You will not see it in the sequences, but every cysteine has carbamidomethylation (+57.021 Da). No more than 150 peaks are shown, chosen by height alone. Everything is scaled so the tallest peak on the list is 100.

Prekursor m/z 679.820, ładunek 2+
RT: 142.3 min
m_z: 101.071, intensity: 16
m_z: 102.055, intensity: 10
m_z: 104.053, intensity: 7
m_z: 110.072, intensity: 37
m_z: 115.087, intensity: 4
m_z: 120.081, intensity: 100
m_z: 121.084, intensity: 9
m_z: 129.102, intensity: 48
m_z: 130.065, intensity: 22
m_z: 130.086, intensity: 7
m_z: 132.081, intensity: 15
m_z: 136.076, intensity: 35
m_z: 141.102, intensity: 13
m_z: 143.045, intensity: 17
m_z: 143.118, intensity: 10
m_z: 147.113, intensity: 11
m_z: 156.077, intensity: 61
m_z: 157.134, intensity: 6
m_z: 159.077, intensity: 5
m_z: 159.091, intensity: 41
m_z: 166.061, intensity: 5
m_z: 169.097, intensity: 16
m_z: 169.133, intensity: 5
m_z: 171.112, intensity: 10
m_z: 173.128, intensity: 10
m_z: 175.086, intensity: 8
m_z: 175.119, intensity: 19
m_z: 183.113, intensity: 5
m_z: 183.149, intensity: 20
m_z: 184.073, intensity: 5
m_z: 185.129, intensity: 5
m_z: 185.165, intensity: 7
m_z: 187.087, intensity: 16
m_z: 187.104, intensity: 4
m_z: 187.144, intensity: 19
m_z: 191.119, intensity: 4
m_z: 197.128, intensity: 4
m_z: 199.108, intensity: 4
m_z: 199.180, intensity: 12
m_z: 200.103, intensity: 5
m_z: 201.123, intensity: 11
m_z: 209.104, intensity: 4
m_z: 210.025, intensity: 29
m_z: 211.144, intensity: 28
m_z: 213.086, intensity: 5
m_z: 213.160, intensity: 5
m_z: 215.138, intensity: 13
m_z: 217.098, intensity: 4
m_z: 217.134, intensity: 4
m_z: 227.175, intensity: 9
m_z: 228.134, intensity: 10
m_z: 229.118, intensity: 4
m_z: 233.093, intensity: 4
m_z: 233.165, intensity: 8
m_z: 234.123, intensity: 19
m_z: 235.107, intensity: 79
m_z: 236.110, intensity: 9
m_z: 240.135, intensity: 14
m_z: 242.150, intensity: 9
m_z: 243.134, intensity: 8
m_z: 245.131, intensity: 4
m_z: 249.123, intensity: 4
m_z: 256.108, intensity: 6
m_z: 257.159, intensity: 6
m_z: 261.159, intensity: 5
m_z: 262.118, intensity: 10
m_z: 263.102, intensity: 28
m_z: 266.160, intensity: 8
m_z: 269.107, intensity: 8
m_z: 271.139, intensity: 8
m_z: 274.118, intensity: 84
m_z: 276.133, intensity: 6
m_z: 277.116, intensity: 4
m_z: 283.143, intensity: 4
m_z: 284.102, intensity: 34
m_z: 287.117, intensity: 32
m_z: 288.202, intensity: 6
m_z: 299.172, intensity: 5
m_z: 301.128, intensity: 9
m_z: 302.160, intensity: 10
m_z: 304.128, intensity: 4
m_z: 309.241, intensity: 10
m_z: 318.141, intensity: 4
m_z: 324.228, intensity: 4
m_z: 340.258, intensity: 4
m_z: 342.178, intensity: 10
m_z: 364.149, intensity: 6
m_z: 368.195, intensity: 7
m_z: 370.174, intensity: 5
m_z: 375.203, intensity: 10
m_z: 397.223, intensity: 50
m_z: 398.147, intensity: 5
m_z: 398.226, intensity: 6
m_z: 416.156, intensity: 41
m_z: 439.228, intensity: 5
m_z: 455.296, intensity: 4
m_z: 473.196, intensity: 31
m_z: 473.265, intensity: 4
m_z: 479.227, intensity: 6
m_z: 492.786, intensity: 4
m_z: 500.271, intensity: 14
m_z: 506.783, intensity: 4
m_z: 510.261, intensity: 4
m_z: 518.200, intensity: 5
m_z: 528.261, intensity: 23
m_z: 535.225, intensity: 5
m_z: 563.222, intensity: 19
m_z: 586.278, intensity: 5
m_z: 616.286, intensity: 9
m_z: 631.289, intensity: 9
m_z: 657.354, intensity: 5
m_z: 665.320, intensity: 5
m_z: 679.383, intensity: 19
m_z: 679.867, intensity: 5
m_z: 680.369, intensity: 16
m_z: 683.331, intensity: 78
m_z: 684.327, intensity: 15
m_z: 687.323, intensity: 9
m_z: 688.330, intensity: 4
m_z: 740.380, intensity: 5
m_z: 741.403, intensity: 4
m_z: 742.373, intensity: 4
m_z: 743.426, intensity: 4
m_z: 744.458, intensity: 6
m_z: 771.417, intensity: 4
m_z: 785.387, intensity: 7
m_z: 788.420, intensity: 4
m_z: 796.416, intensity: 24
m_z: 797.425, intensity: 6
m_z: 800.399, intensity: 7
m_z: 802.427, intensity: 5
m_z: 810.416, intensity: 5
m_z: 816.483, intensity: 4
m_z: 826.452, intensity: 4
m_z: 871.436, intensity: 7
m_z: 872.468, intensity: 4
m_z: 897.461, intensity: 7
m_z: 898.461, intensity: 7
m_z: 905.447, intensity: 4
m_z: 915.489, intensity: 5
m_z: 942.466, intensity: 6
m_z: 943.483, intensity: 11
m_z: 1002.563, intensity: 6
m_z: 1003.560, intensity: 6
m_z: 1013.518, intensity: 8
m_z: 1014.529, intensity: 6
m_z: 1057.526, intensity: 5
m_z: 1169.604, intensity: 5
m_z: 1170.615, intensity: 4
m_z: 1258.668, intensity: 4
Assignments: 104.053 = M immonium, 110.072 = H immonium, 120.081 = F immonium, 121.084 = F immonium 13C, 156.077 = y1, 159.091 = W immonium, 269.107 = y2-H2O, 274.118 = a2, 284.102 = b2-H2O, 287.117 = y2, 324.228 = int LPL, 375.203 = int NFL, 397.223 = int PLW, 398.147 = b3-H2O, 398.226 = int PLW 13C, 416.156 = b3, 473.196 = y3, 528.261 = int PLWM, 535.225 = a4, 563.222 = b4, 586.278 = y4, 683.331 = y5, 796.416 = y6, 797.425 = y6 13C, 943.483 = y7, 1057.526 = y8
Best candidate: DWNFLPLWMH, probability 0.99
Mods: none
Calculated monoisotopic mass: 1357.6278 Da
Explained intensity: 39%
Species: Mus musculus
Precursor neutral mass: 1357.625 Da
Stretches of unproven order: D1-W2

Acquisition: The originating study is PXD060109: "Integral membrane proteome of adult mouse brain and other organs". The origin of the sample is Mus musculus. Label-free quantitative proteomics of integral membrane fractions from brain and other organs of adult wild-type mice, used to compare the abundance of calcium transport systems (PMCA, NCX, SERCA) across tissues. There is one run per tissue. Sample details: genotype: wild type; material: lung; extract: integral membrane fraction (carbonate-extracted); time: adult. The enzyme used for digestion was trypsin.